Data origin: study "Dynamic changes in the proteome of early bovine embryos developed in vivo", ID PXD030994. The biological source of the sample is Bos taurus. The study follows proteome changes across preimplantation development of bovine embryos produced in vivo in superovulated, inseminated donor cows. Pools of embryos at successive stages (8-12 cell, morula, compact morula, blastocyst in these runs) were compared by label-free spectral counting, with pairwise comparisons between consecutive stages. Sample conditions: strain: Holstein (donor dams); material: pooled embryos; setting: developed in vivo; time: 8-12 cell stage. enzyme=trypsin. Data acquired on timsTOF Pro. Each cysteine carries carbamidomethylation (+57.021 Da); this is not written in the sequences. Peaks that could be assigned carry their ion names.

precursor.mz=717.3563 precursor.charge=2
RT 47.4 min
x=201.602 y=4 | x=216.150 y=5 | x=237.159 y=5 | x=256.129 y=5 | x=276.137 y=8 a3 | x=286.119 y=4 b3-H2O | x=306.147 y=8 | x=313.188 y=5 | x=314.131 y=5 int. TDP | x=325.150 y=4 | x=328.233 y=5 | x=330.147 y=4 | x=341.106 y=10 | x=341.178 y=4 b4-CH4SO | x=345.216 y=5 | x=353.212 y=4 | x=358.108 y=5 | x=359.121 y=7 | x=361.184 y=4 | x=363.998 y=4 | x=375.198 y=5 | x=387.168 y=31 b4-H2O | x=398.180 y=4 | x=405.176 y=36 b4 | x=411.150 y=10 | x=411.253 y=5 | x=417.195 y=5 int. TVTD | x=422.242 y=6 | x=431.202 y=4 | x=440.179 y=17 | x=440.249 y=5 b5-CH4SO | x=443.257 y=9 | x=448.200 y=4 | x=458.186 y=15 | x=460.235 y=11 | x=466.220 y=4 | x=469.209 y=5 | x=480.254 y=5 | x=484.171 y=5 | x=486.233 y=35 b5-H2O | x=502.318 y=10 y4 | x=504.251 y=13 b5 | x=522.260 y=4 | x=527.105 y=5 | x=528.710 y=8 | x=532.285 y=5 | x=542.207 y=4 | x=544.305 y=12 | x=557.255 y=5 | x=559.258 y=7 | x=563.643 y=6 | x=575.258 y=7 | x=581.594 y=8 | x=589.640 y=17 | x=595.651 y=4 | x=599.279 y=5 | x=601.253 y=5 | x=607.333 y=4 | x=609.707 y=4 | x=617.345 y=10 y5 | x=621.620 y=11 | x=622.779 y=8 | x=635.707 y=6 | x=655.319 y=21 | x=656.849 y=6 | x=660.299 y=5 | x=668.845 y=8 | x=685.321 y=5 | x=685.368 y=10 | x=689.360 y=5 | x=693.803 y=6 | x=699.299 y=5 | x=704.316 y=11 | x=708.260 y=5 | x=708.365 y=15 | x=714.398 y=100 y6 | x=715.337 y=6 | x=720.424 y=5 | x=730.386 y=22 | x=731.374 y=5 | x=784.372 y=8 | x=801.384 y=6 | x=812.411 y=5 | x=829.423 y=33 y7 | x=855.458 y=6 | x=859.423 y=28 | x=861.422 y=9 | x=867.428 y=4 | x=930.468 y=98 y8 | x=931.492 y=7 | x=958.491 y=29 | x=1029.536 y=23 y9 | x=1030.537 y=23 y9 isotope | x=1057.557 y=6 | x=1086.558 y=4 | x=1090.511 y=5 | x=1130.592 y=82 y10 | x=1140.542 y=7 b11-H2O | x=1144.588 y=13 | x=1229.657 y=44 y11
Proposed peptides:
1) GM(+15.99)VTVTDPDLIEK	near certain
Calculated monoisotopic mass: 1432.7119 Da
Bonds covered: 8 of 12
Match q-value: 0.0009
Source protein: Ubiquitin-like modifier-activating enzyme 6 (UBA6, A4FV03)
Organism: Bos taurus
Measured neutral mass: 1432.698 Da
Order taken from the database: G1-M2, L10-K13